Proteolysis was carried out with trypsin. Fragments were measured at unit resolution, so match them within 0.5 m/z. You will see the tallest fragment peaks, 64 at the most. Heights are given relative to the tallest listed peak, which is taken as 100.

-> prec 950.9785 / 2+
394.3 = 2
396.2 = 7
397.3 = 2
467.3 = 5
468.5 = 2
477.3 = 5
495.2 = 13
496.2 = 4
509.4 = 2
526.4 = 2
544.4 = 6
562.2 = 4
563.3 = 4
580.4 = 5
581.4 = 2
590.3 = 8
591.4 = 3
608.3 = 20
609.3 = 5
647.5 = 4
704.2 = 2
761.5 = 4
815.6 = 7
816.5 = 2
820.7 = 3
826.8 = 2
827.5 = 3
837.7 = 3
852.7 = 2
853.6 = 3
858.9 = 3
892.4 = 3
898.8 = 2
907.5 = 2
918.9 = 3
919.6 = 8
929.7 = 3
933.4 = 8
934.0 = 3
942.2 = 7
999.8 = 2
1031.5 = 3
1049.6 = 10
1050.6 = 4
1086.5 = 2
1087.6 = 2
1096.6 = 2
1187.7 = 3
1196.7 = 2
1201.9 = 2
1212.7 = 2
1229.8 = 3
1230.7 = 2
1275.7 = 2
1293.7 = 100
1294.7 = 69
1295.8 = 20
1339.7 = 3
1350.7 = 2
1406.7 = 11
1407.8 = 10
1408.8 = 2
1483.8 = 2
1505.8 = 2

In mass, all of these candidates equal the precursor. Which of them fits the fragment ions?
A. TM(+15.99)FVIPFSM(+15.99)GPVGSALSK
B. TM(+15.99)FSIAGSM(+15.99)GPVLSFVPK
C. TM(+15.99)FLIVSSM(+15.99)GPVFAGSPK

A fits best.

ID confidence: almost certain
Annotation: [(562.2, "y6"), (815.6, "y9"), (1049.6, "y11"), (1293.7, "y13"), (647.5, "y13^2"), (1406.7, "y14"), (1505.8, "y15"), (396.2, "b3"), (495.2, "b4"), (608.3, "b5"), (1086.5, "b9"), (1339.7, "b12"), (1483.8, "b14"), (544.4, "y6-H2O"), (1031.5, "y11-H2O"), (1275.7, "y13-H2O"), (477.3, "b4-H2O"), (590.3, "b5-H2O"), (467.3, "a4"), (580.4, "a5"), (942.2, "precursor-H2O^2"), (397.3, "b3 M+1"), (496.2, "b4 M+1"), (591.4, "b5-H2O M+1"), (609.3, "b5 M+1"), (816.5, "y9 M+1"), (1050.6, "y11 M+1"), (1294.7, "y13 M+1"), (1407.8, "y14 M+1")]